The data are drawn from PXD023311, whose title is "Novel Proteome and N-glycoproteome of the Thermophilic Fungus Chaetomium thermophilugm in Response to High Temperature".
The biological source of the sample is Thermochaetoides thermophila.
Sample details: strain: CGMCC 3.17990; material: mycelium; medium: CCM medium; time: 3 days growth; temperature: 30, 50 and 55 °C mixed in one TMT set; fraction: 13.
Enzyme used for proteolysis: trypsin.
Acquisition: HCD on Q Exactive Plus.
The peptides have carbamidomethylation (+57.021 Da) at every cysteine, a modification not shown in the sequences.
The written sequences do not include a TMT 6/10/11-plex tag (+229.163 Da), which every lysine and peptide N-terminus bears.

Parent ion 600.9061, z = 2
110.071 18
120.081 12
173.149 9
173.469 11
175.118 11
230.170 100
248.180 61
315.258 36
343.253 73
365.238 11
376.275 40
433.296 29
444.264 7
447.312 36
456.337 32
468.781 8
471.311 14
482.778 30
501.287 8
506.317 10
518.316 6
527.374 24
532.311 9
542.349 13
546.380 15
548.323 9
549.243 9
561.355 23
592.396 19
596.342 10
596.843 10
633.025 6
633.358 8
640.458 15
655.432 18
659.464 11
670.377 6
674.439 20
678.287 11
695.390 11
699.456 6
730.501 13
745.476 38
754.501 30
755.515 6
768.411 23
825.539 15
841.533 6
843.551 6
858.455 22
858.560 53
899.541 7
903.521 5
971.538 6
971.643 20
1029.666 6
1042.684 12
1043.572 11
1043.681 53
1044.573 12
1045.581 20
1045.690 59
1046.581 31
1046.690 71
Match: LQALVAK
Estimated confidence: 75%
Also possible: LIALNAK 10%
Marked peaks (best match): {"376.275": "y1", "447.312": "y2", "546.380": "y3", "659.464": "y4", "730.501": "y5", "858.560": "y6", "343.253": "b1", "471.311": "b2", "542.349": "b3", "655.432": "b4", "754.501": "b5", "825.539": "b6", "841.533": "y6-NH3", "315.258": "a1", "592.396": "p-NH3²⁺", "230.170": "tag ion"}